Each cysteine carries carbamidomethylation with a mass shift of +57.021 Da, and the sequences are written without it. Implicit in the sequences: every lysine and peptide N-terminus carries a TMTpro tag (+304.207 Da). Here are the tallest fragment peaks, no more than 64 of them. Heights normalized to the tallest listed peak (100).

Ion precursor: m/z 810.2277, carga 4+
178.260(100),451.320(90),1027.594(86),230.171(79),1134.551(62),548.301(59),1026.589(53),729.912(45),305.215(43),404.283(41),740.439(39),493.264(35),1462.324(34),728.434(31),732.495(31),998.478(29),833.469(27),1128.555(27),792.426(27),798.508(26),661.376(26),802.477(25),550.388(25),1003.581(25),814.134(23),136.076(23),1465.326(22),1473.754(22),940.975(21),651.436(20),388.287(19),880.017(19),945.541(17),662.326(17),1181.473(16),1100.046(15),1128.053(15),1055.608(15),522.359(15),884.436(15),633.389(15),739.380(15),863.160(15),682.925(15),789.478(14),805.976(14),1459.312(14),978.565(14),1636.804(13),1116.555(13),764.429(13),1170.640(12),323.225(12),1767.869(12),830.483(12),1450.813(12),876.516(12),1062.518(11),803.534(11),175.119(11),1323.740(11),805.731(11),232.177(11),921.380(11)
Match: VSGLGDKVDVGKDQEFTVK (prob. 99%)
Modifications: only the fixed ones | Molecular formula: C120[13C]28H245N27[15N]8O43 | Calculated mass: 3236.8763 Da | Precursor mass error: +1.7 ppm | Matched intensity: 32% | Bonds covered: 12 of 18 | Source protein: Filamin-A (Flna, Q8BTM8) | Position in protein: 976-994 | Protein's organism: Mus musculus | Observed mass: 3236.882 Da | Order not fixed by the main ion series: S2-D6, G11-K12, Q14-E15
Peak assignments: [(451.320, "y1"), (550.388, "y2"), (651.436, "y3"), (798.508, "y4"), (1055.608, "y6"), (1170.640, "y7"), (830.483, "y9^2+"), (880.017, "y10^2+"), (802.477, "y13^3+"), (945.541, "y18^3+"), (404.283, "b1"), (833.469, "b6"), (633.389, "b7^2+"), (682.925, "b8^2+"), (740.439, "b9^2+"), (728.434, "b13^3+"), (814.134, "b15^3+"), (863.160, "b16^3+"), (805.731, "precursor-18^4+"), (805.976, "precursor-17^4+"), (305.215, "cleaved tag")]

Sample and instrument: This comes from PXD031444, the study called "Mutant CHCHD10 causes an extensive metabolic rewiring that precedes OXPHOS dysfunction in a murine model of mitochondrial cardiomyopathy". Organism of origin: Mus musculus. Sample details: material: heart. Protein cleavage by trypsin. These are HCD spectra acquired on Orbitrap Fusion Lumos.